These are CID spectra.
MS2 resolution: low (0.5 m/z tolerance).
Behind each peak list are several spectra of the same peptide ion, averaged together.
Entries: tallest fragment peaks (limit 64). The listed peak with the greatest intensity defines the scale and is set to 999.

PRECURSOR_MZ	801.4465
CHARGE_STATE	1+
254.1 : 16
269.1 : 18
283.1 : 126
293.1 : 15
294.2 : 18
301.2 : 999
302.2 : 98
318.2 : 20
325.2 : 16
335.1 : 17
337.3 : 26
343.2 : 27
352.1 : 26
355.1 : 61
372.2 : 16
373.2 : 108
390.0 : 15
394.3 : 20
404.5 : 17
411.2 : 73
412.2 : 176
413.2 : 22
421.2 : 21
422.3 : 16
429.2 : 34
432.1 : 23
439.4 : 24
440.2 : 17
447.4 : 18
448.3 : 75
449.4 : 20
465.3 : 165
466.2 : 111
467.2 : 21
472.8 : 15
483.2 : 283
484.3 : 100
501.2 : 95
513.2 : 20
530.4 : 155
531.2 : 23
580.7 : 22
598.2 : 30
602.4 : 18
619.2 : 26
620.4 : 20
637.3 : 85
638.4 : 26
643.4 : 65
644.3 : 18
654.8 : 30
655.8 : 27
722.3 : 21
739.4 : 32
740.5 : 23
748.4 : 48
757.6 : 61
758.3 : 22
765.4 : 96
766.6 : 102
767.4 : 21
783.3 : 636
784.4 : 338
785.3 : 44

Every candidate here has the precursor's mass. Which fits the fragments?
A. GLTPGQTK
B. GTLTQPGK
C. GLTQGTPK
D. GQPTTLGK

Answer B: GTLTQPGK.

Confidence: 99%
Marked peaks: 283.1 y3-H2O+, 301.2 y3+, 373.2 b4+, 412.2 y4-NH3+, 413.2 y4-NH3+ isotope, 483.2 b5-H2O+, 484.3 b5-H2O+ isotope, 501.2 b5+, 530.4 y5+, 637.3 b7-H2O+, 638.4 b7-H2O+ isotope, 783.3 p-H2O+